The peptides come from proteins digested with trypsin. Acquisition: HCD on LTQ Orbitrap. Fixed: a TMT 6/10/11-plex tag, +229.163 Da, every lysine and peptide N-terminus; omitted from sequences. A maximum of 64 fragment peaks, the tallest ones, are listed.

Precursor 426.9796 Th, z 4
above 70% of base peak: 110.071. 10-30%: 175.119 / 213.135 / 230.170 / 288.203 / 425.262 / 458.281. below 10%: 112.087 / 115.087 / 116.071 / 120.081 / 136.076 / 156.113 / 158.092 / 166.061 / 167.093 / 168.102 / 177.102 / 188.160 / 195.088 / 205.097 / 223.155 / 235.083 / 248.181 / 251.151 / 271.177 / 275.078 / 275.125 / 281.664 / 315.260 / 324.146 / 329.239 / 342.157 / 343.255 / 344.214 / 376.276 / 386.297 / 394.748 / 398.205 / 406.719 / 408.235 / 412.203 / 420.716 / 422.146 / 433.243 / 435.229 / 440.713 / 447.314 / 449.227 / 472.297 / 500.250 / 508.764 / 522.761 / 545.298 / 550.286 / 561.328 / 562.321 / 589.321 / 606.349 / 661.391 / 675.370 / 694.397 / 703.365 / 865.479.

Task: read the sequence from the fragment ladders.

With m/z 426.9796 and charge 4+, the precursor has a neutral mass of 1703.889 Da.

y series, C-terminal residue first, counted from water plus a proton (19.018):
y1 175.119: +156.101 = R
y2 288.203: +113.084 = L/I
y3 425.262: +137.059 = H
y4 562.321: +137.059 = H
y5 661.391: +99.070 = V
y7 865.479: +204.088 = a gap that fits F + G (order open)
Last y ion to whole peptide (MH+): 839.42 = a gap (residues unknown)

b series, reading in from the N-terminus, initial value a proton (1.007):
b1 343.255: +342.248 = L/I with the terminal +229.16
b2 458.281: +115.026 = D
b3 589.321: +131.040 = M
b4 703.365: +114.044 = N

From b 703.365, y 865.479 and the neutral mass: 137.06 = H

These singly charged ions give only part of the sequence: LDMNH<204.088>VHHLR. L is written for L/I.

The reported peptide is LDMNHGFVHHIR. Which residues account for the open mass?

204.088: GF, 204.090 by calculation
Peptide mass: 1703.888 Da (calculated).

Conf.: very high
Ions assigned: imm H = 110.071 | imm R-NH3 = 112.087 | imm F = 120.081 | y1-NH3 = 158.092 | int HG-CO = 167.093 | y1 = 175.119 | int GF-CO = 177.102 | int HG = 195.088 | int GF = 205.097 | y3(2+) = 213.135 | int HI-CO = 223.155 | tag ion = 230.170 | int HI = 251.151 | y2-NH3 = 271.177 | int HH = 275.125 | y4(2+) = 281.664 | y2 = 288.203 | a1 = 315.260 | int HGF = 342.157 | b1 = 343.255 | y3-NH3 = 408.235 | b5-NH3(2+) = 412.203 | b5(2+) = 420.716 | y3 = 425.262 | y7(2+) = 433.243 | b6-NH3(2+) = 440.713 | b6(2+) = 449.227 | b2 = 458.281 | b7(2+) = 522.761 | y4-NH3 = 545.298 | y9-NH3(2+) = 550.286 | a3 = 561.328 | y4 = 562.321 | b3 = 589.321 | y5 = 661.391 | a4 = 675.370 | b4 = 703.365 | y7 = 865.479